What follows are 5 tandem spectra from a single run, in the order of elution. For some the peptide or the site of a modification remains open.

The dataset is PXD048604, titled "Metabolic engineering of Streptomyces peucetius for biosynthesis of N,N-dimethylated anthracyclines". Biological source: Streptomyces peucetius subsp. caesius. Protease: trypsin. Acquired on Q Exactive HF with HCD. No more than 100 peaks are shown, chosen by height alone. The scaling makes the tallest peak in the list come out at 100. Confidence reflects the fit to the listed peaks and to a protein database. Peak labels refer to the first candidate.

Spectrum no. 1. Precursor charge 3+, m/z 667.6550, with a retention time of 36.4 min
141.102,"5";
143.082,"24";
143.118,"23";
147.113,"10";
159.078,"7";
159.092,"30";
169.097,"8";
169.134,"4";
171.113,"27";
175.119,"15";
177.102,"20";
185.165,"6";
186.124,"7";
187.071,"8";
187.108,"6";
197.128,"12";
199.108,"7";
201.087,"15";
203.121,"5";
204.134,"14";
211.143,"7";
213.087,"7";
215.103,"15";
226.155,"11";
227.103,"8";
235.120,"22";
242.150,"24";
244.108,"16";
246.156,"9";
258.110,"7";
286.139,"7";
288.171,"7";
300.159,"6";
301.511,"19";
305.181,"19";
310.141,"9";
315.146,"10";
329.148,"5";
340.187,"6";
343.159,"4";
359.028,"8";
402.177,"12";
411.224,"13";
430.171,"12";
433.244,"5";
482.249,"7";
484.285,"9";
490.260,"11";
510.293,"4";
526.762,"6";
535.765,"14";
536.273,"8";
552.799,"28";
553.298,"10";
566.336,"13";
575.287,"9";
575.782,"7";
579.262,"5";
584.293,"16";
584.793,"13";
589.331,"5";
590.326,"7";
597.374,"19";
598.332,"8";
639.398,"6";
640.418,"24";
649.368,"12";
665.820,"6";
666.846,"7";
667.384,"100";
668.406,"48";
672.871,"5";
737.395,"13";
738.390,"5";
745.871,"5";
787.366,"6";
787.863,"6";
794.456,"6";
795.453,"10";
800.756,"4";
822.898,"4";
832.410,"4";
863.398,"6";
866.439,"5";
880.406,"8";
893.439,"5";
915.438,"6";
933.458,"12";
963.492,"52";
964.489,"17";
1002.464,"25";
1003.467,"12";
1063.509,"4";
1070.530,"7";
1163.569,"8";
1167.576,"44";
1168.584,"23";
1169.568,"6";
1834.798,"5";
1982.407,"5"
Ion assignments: 147.11 (y1), 204.13 (y2), 305.18 (y3), 433.24 (y4), 490.26 (y5), 589.33 (y6), 832.41 (y8), 933.46 (y9), 1070.53 (y10), 535.77 (y10 2+), 1167.58 (y11), 584.29 (y11 2+), 665.82 (y12 2+), 787.37 (y14 2+), 822.90 (y15 2+), 880.41 (y16 2+), 143.08 (b2), 242.15 (b3), 186.12 (y2-H2O), 187.11 (y2-NH3), 915.44 (y9-H2O), 526.76 (y10-H2O 2+), 575.29 (y11-H2O 2+), 286.14 (int. AVD), 315.15 (int. AGW), 343.16 (int. N(deam)QV), 430.17 (int. DAGW), 159.09 (immonium W), 584.79 (y11 2+ iso1), 787.86 (y14 2+ iso1), 1168.58 (y11 iso1)
Top hit: AAVDAGWYPHTN(deam)QVGQTGK
Est. probability: 90%
Lower-ranked matches: AAVDAGWYPHTNQ(deam)VGQTGK - 10%
The peaks do not settle the modification site.
Modified residues: deamidation on N12
Error: +2.2 ppm
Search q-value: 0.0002

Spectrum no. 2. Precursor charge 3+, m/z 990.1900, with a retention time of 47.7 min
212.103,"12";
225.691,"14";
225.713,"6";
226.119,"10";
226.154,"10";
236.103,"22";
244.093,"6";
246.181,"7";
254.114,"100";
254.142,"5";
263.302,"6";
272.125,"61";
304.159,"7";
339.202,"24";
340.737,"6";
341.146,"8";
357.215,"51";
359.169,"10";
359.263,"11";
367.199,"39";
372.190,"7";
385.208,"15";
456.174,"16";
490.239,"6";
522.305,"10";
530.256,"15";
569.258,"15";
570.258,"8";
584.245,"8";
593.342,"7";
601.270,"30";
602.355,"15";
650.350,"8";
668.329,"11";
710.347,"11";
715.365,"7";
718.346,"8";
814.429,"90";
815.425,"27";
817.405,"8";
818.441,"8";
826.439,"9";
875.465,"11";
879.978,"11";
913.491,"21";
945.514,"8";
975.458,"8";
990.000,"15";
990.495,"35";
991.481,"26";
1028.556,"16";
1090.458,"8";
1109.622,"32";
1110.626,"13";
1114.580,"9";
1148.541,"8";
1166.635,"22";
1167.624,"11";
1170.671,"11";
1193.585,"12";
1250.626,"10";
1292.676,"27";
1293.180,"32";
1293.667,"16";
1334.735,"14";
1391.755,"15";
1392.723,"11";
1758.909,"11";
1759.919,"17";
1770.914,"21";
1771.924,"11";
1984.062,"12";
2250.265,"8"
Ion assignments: 246.18 (y2), 359.26 (y3), 602.36 (y5), 814.43 (y7), 913.49 (y8), 1109.62 (y10), 1166.64 (y11), 1334.74 (y13), 1391.76 (y14), 1758.91 (y18), 879.98 (y18 2+), 1984.06 (y20), 1292.68 (y26 2+), 1392.72 (y28 2+), 272.13 (b3), 385.21 (b4), 254.11 (b3-H2O), 367.20 (b4-H2O), 1193.59 (b12-NH3), 357.22 (a4), 212.10 (int. PN), 226.12 (int. QP), 226.15 (int. PK), 244.09 (int. DQ), 341.15 (int. PDQ), 359.17 (int. PNF), 456.17 (int. PDQD), 522.31 (int. PKPQA), 569.26 (int. PDQDL), 593.34 (int. PKPQAA), 601.27 (int. PNFGGQ), 668.33 (int. PDQDLV), 570.26 (int. PDQDL iso1), 1110.63 (y10 iso1), 1293.18 (y26 2+ iso1), 1759.92 (y18 iso1)
Top hit: PSSIPNFGGQPKPQAAGPAGPVVPDQDLVK
Est. probability: 90%
Lower-ranked matches: none
Modified residues: none
Error: +0.9 ppm
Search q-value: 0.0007

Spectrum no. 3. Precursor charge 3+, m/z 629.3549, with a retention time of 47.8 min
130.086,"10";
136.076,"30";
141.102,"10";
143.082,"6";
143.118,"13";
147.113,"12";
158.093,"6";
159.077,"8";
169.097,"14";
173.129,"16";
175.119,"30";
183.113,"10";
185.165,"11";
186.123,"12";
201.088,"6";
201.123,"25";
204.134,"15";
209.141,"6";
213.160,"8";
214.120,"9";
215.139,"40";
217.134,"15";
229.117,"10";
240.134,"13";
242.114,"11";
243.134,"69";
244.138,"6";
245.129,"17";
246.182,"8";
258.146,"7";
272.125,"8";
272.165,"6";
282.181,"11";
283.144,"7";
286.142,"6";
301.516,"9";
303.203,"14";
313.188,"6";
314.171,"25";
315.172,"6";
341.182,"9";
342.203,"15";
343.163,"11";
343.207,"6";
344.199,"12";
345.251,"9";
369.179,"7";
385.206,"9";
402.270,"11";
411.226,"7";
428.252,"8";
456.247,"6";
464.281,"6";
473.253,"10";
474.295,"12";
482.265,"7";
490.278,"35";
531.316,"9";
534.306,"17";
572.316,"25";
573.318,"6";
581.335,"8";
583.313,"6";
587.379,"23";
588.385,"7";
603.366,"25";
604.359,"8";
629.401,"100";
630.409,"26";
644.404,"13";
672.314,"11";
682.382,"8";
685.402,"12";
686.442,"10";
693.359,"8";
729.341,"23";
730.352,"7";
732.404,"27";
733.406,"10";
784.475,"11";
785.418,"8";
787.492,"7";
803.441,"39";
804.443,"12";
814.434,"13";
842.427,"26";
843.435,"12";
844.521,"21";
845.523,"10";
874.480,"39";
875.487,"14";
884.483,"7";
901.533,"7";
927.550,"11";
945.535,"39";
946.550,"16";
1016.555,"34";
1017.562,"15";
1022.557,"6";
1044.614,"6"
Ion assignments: 147.11 (y1), 246.18 (y2), 345.25 (y3), 173.13 (y3 2+), 474.30 (y4), 587.38 (y5), 686.44 (y6), 787.49 (y7), 844.52 (y8), 428.25 (b3), 672.31 (b5), 729.34 (b6), 842.43 (b7), 130.09 (y1-NH3), 927.55 (y9-H2O), 464.28 (y9-H2O 2+), 785.42 (y15-H2O 2+), 282.18 (b2-NH3), 141.10 (b2-H2O 2+), 411.23 (b3-NH3), 143.12 (a1), 814.43 (a7), 240.13 (int. VTG-H2O), 258.15 (int. VTG), 286.14 (int. DGI), 342.20 (int. VIE), 385.21 (int. DGIV), 343.21 (int. VIE iso1), 588.39 (y5 iso1), 730.35 (b6 iso1), 843.44 (b7 iso1), 845.52 (y8 iso1)
Top hit: (cam)-IKEEDGIVTGTVIEVVK
Est. probability: 55%
Lower-ranked matches: IK(cam)EEDGIVTGTVIEVVK - 15%
The peaks do not settle the modification site.

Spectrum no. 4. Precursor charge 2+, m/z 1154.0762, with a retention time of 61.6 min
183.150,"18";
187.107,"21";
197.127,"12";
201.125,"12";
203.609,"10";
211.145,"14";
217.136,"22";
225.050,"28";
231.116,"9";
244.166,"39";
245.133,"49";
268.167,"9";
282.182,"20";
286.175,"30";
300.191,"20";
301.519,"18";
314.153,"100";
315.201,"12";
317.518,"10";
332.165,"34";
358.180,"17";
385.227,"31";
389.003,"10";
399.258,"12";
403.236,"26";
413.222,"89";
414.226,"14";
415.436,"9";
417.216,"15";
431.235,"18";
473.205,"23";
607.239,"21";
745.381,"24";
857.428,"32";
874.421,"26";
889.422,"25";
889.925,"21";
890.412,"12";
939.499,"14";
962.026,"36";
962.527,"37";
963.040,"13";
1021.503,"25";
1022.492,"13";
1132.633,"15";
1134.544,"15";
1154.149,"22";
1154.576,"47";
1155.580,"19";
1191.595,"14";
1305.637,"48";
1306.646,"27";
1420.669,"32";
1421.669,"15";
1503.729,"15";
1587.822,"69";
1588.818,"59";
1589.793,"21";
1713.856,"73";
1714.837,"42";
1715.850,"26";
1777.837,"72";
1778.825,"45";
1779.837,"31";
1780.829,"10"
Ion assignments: 244.17 (y2), 315.20 (y3), 745.38 (y9), 874.42 (y10), 1021.50 (y11), 1191.60 (y13), 1305.64 (y15), 1420.67 (y16), 1777.84 (y19), 889.42 (y19 2+), 245.13 (b2), 332.17 (b3), 431.24 (b4), 857.43 (y19-CH4SO 2+), 314.15 (b3-H2O), 413.22 (b4-H2O), 217.14 (a2), 403.24 (a4), 183.15 (int. PL-CO), 187.11 (int. SV), 197.13 (int. VP), 201.13 (int. LS), 211.15 (int. PL), 268.17 (int. SVV-H2O), 282.18 (int. LSV-H2O), 286.18 (int. SVV), 300.19 (int. LSV), 358.18 (int. PLM(ox)), 399.26 (int. LSVV), 473.21 (int. PLM(ox)N(deam)), 414.23 (b4-H2O iso1), 889.93 (y19 2+ iso1), 1306.65 (y15 iso1), 1421.67 (y16 iso1), 1778.83 (y19 iso1), 1779.84 (y19 iso2), 1780.83 (y19 iso3)
Top hit: MLSVVPLM(ox)N(deam)GGGLFETGAGGSAPK
Est. probability: 90%
Lower-ranked matches: none
Modified residues: oxidation on M8 and deamidation on N9
Error: +4.0 ppm

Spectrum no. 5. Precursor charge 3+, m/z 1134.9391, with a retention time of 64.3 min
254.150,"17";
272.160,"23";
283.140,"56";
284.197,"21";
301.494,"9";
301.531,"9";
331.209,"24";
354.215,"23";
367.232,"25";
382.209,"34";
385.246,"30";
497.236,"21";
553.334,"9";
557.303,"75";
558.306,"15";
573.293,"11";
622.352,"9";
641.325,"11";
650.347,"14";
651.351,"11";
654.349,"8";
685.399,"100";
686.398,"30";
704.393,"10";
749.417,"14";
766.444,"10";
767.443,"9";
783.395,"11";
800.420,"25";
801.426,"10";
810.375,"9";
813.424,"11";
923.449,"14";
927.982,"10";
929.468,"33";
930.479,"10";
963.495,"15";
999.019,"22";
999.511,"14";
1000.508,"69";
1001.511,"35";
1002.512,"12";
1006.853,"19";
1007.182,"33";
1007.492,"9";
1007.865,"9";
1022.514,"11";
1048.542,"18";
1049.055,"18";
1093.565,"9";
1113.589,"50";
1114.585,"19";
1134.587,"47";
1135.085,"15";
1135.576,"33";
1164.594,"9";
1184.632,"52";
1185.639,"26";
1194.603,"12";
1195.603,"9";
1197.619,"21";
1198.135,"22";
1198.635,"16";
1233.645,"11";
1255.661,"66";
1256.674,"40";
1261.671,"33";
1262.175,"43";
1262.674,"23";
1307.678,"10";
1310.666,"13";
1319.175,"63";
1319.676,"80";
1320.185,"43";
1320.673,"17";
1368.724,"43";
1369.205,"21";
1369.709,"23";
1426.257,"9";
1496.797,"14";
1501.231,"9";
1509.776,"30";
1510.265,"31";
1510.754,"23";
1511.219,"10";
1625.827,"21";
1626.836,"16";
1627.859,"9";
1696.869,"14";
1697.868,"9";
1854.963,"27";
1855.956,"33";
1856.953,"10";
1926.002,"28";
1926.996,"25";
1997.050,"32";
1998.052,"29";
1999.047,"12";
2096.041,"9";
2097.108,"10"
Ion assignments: 331.21 (y3), 557.30 (y5), 685.40 (y6), 800.42 (y7), 929.47 (y8), 1000.51 (y9), 1113.59 (y10), 1184.63 (y11), 1255.66 (y12), 1368.72 (y13), 1496.80 (y14), 1625.83 (y15), 813.42 (y15 2+), 1696.87 (y16), 1854.96 (y18), 927.98 (y18 2+), 1926.00 (y19), 963.50 (y19 2+), 1997.05 (y20), 999.02 (y20 2+), 1048.54 (y21 2+), 1197.62 (y24 2+), 1261.67 (y26 2+), 1319.18 (y27 2+), 1509.78 (y31 2+), 284.20 (b3), 385.25 (b4), 553.33 (b6), 766.44 (b8), 1194.60 (b13), 1307.68 (b14), 783.40 (y7-NH3), 1310.67 (y27-NH3 2+), 367.23 (b4-H2O), 650.35 (b7-NH3), 749.42 (b8-NH3), 254.15 (int. GLT-H2O), 272.16 (int. GLT), 283.14 (int. PAN), 382.21 (int. PANV), 497.24 (int. PANVN(deam)), 558.31 (y5 iso1), 651.35 (b7-NH3 iso1), 686.40 (y6 iso1), 767.44 (b8 iso1), 801.43 (y7 iso1), 930.48 (y8 iso1), 1001.51 (y9 iso1), 1002.51 (y9 iso2), 1114.59 (y10 iso1), 1185.64 (y11 iso1), 1195.60 (b13 iso1), 1256.67 (y12 iso1), 1262.18 (y26 2+ iso1), 1262.67 (y26 2+ iso2), 1319.68 (y27 2+ iso1), 1320.19 (y27 2+ iso2), 1510.27 (y31 2+ iso1), 1510.75 (y31 2+ iso2), 1626.84 (y15 iso1), 1697.87 (y16 iso1), 1855.96 (y18 iso1), 1856.95 (y18 iso2), 1927.00 (y19 iso1), 1998.05 (y20 iso1), 1999.05 (y20 iso2)
Top hit: LGLTPANVN(deam)GAGQIVAAGTAEQLAALAEDKPEGVR
Est. probability: 98%
Lower-ranked matches: none
Modified residues: deamidation on N9
Error: +4.8 ppm
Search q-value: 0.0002